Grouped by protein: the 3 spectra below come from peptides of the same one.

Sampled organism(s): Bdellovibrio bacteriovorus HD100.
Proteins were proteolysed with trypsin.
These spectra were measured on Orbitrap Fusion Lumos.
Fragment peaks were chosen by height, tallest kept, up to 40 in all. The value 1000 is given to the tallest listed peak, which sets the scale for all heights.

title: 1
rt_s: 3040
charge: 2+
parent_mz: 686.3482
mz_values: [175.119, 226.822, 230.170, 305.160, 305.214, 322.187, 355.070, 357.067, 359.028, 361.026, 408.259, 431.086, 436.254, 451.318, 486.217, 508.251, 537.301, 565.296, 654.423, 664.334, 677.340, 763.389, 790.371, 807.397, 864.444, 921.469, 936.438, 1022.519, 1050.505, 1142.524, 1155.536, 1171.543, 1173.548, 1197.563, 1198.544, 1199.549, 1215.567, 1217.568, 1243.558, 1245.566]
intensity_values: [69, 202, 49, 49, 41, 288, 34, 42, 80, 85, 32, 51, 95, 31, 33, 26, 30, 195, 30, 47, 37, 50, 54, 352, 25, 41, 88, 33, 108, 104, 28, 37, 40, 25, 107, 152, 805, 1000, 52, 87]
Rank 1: [TMTpro]-MEPTTGEFR
Certainty: very strong
Labelled peaks: y1 at 175.119; y2-NH3 at 305.160; whole tag at 305.214; y2 at 322.187; a1 at 408.259; b1 at 436.254; internal PTTGE at 486.217; y4 at 508.251; a2 at 537.301; b2 at 565.296; p-H2O++ at 677.340; b4 at 763.389; y7-NH3 at 790.371; y7 at 807.397; b5 at 864.444; b6 at 921.469; y8 at 936.438; a7 at 1022.519; b7 at 1050.505

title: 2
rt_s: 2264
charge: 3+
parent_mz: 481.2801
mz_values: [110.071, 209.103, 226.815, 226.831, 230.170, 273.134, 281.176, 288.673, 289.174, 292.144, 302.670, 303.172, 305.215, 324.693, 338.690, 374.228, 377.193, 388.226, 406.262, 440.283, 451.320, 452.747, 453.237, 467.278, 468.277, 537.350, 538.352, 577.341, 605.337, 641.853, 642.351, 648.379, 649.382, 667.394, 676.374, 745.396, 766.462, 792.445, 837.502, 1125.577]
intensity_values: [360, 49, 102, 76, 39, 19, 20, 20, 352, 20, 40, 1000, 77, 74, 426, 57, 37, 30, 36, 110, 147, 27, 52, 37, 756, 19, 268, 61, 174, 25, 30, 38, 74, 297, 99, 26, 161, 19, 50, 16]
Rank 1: [TMTpro]-YHAVESK[TMTpro]
Certainty: very strong
Labelled peaks: Imm-H at 110.071; internal HA at 209.103; b2++ at 303.172; whole tag at 305.215; b3++ at 338.690; b4++ at 388.226; a1 at 440.283; y1 at 451.320; b5++ at 452.747; b1 at 468.277; y2 at 538.352; a2 at 577.341; b2 at 605.337; a3 at 648.379; y3-H2O at 649.382; y3 at 667.394; b3 at 676.374; y4 at 766.462; y5 at 837.502

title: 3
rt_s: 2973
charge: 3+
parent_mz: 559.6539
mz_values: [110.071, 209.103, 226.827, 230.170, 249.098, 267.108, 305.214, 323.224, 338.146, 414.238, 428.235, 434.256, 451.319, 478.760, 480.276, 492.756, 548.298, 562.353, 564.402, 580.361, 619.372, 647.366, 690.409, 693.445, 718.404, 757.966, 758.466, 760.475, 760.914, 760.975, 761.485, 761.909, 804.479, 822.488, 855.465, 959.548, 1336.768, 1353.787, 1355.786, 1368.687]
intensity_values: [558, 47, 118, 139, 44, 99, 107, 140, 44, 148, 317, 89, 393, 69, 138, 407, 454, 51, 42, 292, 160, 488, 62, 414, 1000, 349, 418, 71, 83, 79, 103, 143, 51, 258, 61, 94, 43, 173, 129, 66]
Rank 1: [TMTpro]-ENVAHELEK[TMTpro]
Certainty: very strong
Labelled peaks: Imm-H at 110.071; internal AH at 209.103; internal HE-H2O at 249.098; internal HE at 267.108; whole tag at 305.214; internal AHE at 338.146; b5++ at 428.235; b1 at 434.256; y1 at 451.319; y5++ at 480.276; b6++ at 492.756; b2 at 548.298; y2-H2O at 562.353; y2 at 580.361; a3 at 619.372; b3 at 647.366; a4 at 690.409; y3 at 693.445; b4 at 718.404; y4-H2O at 804.479; y4 at 822.488; b5 at 855.465; y5 at 959.548

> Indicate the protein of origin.
DUF883 domain-containing protein (Bd1524, Q6MMU9).

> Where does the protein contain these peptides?
MEPTTGEFR (1-9), ENVAHELEK (17-25), YHAVESK (32-38).

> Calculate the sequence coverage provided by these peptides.
25 of the 76 residues, or 33%.